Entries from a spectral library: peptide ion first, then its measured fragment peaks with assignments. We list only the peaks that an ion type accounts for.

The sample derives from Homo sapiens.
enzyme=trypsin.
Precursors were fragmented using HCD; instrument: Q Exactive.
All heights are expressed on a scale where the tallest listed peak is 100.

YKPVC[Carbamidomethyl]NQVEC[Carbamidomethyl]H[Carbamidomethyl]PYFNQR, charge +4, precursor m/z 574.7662
{169.134, 34%} (int PV-CO)
{175.120, 16%} (y(1))
{197.129, 12%} (int PV)
{275.080, 7%} (int C[Carbamidomethyl]N)
{275.139, 4%} (b(2)-NH3)
{292.166, 19%} (b(2))
{355.120, 3%} (int C[Carbamidomethyl]H[Carbamidomethyl])
{357.158, 11%} (int PVC[Carbamidomethyl])
{381.686, 3%} (b(6)^2)
{417.218, 11%} (y(3))
{471.206, 7%} (int PVC[Carbamidomethyl]N)
{564.289, 9%} (y(4))
{583.230, 3%} (int VEC[Carbamidomethyl]H[Carbamidomethyl])
{589.762, 54%} (y(8)^2)
{645.278, 100%} (y(9)-H2O^2)
{654.283, 37%} (y(9)^2)
{668.964, 3%} (y(15)^3)
{703.818, 75%} (y(10)^2)
{758.844, 11%} (y(11)-H2O^2)
{759.336, 44%} (y(11)-NH3^2)
{767.854, 3%} (y(11)^2)
{824.407, 27%} (y(6))
{824.868, 14%} (y(12)^2)
{896.380, 12%} (y(13)-NH3^2)
{904.876, 12%} (y(13)^2)
{954.416, 6%} (y(14)^2)
{1178.521, 3%} (y(8))
ID confidence: fairly high